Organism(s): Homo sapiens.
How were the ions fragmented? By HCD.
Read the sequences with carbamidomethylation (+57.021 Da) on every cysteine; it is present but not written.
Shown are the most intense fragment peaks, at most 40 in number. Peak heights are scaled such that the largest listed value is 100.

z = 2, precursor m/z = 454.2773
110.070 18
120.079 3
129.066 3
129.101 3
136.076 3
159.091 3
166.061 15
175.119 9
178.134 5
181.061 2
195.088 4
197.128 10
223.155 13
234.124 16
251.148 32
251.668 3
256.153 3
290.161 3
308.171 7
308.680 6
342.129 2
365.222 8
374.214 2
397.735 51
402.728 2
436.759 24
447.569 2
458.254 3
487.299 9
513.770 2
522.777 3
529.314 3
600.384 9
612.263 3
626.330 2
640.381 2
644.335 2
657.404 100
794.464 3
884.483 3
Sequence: LHGLLQAR - 0.99
Modified residues: none; Precursor mass error: +0.1 ppm; Bond coverage: 6 of 7; From protein: Multiple inositol polyphosphate phosphatase 1 (MINPP1, Q9UNW1); Position in protein: 105-112; Species: Homo sapiens; Observed mass: 906.540 Da
Interpreted peaks: 175.119 -> y_1 +R; 374.214 -> y_3 +QA; 487.299 -> y_4 +L; 600.384 -> y_5 +L; 657.404 -> y_6 +G; 794.464 -> y_7 +H; 397.735 -> y_7^2+; 251.148 -> b_2 +LH; 308.171 -> b_3 +G; 640.381 -> y_6-NH3; 290.161 -> b_3-H2O; 223.155 -> a_2; 195.088 -> int. HG; 110.070 -> Imm-H